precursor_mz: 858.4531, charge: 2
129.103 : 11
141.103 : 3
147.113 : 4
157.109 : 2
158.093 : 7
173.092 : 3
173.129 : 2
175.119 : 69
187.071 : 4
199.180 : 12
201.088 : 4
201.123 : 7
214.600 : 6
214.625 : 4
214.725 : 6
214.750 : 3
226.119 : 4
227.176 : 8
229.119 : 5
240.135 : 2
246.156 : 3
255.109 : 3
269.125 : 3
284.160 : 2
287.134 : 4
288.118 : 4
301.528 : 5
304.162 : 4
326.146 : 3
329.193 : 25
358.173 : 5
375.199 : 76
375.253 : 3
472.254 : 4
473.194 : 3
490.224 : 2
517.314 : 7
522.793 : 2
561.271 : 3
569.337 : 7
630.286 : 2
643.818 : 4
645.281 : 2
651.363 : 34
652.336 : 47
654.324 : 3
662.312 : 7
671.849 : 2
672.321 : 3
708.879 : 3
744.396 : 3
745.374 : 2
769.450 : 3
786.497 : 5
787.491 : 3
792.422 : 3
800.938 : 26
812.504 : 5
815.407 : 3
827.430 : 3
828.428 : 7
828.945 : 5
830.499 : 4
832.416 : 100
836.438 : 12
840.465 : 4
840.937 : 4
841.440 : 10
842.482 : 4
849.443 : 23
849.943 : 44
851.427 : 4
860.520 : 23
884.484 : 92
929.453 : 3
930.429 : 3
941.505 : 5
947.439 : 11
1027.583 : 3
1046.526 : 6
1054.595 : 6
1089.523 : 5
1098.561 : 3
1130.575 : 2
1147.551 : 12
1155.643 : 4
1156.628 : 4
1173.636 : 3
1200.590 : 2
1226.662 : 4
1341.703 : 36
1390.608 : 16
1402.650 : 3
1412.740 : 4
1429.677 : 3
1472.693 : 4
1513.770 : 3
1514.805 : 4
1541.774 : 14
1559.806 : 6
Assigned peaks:
- 175.119: y1+ +R
- 304.162: y2+ +E
- 375.199: y3+ +A
- 490.224: y4+ +D
- 561.271: y5+ +A
- 662.312: y6+ +T
- 832.416: y8+ +GI
- 947.439: y9+ +D
- 1046.526: y10+ +V
- 1147.551: y11+ +T
- 652.336: y12++ +R
- 745.374: y14++ +AD
- 227.176: b2+ +LL
- 569.337: b5+ +ADR
- 769.450: b7+ +TV
- 884.484: b8+ +D
- 941.505: b9+ +G
- 1054.595: b10+ +I
- 1155.643: b11+ +T
- 1226.662: b12+ +A
- 1341.703: b13+ +D
- 1412.740: b14+ +A
- 1541.774: b15+ +E
- 157.109: y1-H2O+
- 158.093: y1-NH3+
- 287.134: y2-NH3+
- 358.173: y3-NH3+
- 473.194: y4-NH3+
- 645.281: y6-NH3+
- 930.429: y9-NH3+
- 643.818: y12-NH3++
- 1472.693: y14-NH3+
- 199.180: a2+
- 849.443: prec-H2O++
- 849.943: prec-NH3++
- 173.092: TA internal
- 173.129: TV-CO internal
- 187.071: AD internal
- 201.088: AE internal
- 201.123: TV internal
- 288.118: TAD internal
- 472.254: DRTV internal
Assignment: LLADRTVDGITADAER
Match probability: 99%
Modifications: none; Chemical formula: C71H122N22O27; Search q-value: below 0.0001; Observed mass: 1714.892 Da; Residues the ladder does not order: A3-D4

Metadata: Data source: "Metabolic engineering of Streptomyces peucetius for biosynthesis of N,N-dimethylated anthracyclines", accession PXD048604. The sample was sourced from Streptomyces peucetius subsp. caesius. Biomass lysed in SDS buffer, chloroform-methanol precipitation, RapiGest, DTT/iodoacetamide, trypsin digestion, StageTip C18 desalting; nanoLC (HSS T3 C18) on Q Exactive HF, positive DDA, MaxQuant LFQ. Digestion protease: trypsin. Peptides were fragmented with HCD and the spectra were recorded on Q Exactive HF.